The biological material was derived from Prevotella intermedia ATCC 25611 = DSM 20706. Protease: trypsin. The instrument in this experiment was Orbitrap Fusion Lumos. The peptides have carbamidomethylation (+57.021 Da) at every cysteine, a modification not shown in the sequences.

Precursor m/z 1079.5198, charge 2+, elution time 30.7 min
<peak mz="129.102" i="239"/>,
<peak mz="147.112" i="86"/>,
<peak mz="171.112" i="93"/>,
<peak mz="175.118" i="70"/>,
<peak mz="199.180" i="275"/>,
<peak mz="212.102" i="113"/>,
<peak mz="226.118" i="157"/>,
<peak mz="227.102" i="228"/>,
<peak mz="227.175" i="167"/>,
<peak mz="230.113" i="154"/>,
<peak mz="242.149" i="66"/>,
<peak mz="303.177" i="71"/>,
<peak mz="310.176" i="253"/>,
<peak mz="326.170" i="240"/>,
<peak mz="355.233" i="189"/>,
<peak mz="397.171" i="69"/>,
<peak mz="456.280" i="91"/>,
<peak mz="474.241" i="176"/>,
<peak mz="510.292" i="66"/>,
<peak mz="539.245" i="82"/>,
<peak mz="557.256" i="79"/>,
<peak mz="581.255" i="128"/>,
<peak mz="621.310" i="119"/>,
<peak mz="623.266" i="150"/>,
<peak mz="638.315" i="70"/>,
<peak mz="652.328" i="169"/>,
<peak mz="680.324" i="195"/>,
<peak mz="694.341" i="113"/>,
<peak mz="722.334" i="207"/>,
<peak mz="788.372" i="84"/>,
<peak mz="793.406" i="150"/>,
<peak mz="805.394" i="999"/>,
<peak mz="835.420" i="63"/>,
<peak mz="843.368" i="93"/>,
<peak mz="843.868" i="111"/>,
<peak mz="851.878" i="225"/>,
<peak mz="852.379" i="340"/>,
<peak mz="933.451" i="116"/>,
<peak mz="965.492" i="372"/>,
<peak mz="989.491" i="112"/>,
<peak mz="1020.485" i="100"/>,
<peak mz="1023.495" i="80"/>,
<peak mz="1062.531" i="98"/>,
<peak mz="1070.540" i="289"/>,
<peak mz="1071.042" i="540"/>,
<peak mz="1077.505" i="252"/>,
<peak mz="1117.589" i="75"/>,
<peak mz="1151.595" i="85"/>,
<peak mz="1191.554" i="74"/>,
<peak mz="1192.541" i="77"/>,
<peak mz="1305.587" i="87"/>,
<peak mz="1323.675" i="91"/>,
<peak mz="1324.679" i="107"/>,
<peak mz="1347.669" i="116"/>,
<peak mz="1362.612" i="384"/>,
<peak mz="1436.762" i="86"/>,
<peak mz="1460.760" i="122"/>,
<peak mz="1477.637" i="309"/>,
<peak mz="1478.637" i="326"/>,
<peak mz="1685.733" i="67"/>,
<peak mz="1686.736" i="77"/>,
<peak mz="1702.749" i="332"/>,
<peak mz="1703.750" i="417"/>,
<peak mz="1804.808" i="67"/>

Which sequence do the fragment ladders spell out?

Charge 2+ and m/z 1079.5198 put the neutral mass of the precursor at 2157.025 Da.

The y series is read from the C-terminus and starts from water plus a proton (19.018):
y1 175.118: +156.100 = R
y2 303.177: +128.059 = Q
y4 474.241: +171.064 = perhaps G + N (order unknown)
y5 621.310: +147.069 = F
y7 805.394: +184.084 = perhaps P + S (order unknown)
y8 933.451: +128.057 = Q
y9 1020.485: +87.034 = S
y10 1077.505: +57.020 = G
y11 1191.554: +114.049 = N
y12 1305.587: +114.033 = N
y13 1362.612: +57.025 = G
y14 1477.637: +115.025 = a gap consistent with D
y16 1702.749: +225.112 = perhaps P + Q (order unknown)
Delta (MH+ - last y): 455.28 = residues left unassigned

b ladder, starting at 1.007 for a proton, read from the N-terminus:
b2 227.175: +226.168 = a gap consistent with L/I + L/I
b3 355.233: +128.058 = Q
b4 456.280: +101.047 = T

Result: {226.168}QT{225.112}{115.025}GNNGSQ{184.084}F{171.064}QR, incomplete where a mass is shown.

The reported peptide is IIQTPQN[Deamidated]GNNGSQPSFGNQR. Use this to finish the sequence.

- II: calculated 226.168, observed 226.168
- PQ: calculated 225.111, observed 225.112
- N[Deamidated]: calculated 115.027, observed 115.025
- PS: calculated 184.085, observed 184.084
- GN: calculated 171.064, observed 171.064
Calculated mass 2157.020 Da; observed 2157.025 Da.

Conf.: confident
Peak annotations: 175.118 = y1, 199.180 = a2, 227.175 = b2, 303.177 = y2, 355.233 = b3, 456.280 = b4, 474.241 = y4, 621.310 = y5, 788.372 = y7-NH3, 805.394 = y7, 843.368 = y16-NH3²⁺, 843.868 = y16-NH3²⁺ 13C, 851.878 = y16²⁺, 852.379 = y16²⁺ 13C, 933.451 = y8, 1020.485 = y9, 1077.505 = y10, 1191.554 = y11, 1305.587 = y12, 1362.612 = y13, 1477.637 = y14, 1478.637 = y14 13C, 1685.733 = y16-NH3, 1686.736 = y16-NH3 13C, 1702.749 = y16, 1703.750 = y16 13C